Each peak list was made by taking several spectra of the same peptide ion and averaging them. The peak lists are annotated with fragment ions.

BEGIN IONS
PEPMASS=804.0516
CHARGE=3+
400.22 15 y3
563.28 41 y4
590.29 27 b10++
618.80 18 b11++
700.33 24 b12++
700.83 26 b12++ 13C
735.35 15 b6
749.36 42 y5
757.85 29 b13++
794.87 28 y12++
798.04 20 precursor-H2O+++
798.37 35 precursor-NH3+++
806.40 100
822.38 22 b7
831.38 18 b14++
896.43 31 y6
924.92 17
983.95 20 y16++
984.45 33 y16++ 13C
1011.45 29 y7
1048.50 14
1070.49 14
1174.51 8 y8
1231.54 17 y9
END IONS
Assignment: WEKPGHSPLFGYDFWYQPR
Confidence: near certain
Modifications: none | Molecular formula: C118H152N28O28 | Monoisotopic mass: 2409.1331 Da | Intensity explained: 77% | Bond coverage: 10 of 18

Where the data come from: The sample under study is from Zea mays. Fragment ions were generated by CID.